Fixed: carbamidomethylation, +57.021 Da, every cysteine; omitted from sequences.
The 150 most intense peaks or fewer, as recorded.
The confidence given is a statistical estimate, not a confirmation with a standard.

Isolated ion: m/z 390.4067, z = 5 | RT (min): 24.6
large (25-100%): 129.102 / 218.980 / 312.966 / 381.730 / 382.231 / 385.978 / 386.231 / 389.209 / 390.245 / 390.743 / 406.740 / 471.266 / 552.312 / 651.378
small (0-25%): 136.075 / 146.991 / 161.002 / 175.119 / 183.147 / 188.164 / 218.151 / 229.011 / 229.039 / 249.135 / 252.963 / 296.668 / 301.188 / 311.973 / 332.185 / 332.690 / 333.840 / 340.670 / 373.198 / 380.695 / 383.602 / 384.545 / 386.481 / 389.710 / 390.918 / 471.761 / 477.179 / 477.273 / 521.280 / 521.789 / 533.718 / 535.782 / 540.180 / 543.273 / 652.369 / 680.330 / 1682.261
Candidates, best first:
* KRRELEEETNAFNRR [strong, 90%]
Calculated mass: 1947.0035 Da
Precursor mass error: -3.3 ppm
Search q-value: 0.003
Protein: Septin-8 (SEPTIN8, Q92599)
Residues: 387-401
Precursor neutral mass: 1946.997 Da
Assigned peaks:
175.119 → y1
296.668 → y4^2
332.185 → y5^2
332.690 → y5^2+i
380.695 → y6-NH3^2
406.740 → b6^2
471.266 → b7^2
535.782 → b8^2

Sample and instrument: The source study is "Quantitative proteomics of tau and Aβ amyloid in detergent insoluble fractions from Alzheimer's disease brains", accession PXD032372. Sample from Homo sapiens. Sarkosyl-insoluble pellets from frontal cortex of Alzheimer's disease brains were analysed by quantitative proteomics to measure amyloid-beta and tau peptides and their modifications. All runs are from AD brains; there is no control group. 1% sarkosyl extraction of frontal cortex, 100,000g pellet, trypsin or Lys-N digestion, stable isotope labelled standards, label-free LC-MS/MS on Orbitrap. Conditions of this sample: material: frontal cortex; clinical group: Alzheimer's disease. The enzyme used for digestion was Lys-N. Which instrument and fragmentation? Orbitrap Eclipse and HCD.